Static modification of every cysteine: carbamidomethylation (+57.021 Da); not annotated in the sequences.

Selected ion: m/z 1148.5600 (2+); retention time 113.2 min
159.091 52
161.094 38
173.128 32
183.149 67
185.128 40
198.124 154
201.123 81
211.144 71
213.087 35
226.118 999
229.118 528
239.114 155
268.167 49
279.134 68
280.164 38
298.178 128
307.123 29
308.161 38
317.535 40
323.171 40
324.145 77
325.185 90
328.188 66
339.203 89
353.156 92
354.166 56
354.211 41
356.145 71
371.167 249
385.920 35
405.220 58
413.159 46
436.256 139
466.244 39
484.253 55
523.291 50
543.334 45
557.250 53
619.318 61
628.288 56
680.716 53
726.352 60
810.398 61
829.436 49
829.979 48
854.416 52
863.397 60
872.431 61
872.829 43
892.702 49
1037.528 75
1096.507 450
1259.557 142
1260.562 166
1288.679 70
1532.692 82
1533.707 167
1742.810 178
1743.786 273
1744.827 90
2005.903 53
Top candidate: VEVPQPLSWYPEELAWHTN as its M+1 isotope, 75% / VEVPQ[+0.9840]PLSWYPEELAWHTN, 15%
Observed mass: 2295.105 Da (M+1 peak)
Labelled peaks under the best match:
159.091 52 immonium W
161.094 38 none
173.128 32 none
183.149 67 none
185.128 40 none
198.124 154 none
201.123 81 a2
211.144 71 none
213.087 35 none
226.118 999 none
229.118 528 b2
239.114 155 none
268.167 49 none
279.134 68 none
280.164 38 PLS-H2O internal
298.178 128 PLS internal
307.123 29 none
308.161 38 none
317.535 40 none
323.171 40 PQP internal
324.145 77 none
325.185 90 VPQ internal
328.188 66 b3
339.203 89 QPL internal
353.156 92 y3-H2O
354.166 56 none
354.211 41 none
356.145 71 PEE internal
371.167 249 y3
385.920 35 none
405.220 58 none
413.159 46 none
436.256 139 PQPL internal
466.244 39 none
484.253 55 PLSW internal
523.291 50 PQPLS internal
543.334 45 none
557.250 53 y4
619.318 61 none
628.288 56 y5
680.716 53 none
726.352 60 PEELAW internal
810.398 61 none
829.436 49 none
829.979 48 none
854.416 52 none
863.397 60 y14-NH3(2+)
872.431 61 none
872.829 43 none
892.702 49 none
1037.528 75 none
1096.507 450 y9
1259.557 142 y10
1260.562 166 y10 M+1
1288.679 70 none
1532.692 82 y12
1533.707 167 y12 M+1
1742.810 178 y14
1743.786 273 none
1744.827 90 none
2005.903 53 none

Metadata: Sample: Homo sapiens. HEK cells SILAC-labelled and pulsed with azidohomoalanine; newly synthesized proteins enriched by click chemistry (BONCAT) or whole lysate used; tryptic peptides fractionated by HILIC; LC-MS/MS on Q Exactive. Which fragmentation method? HCD.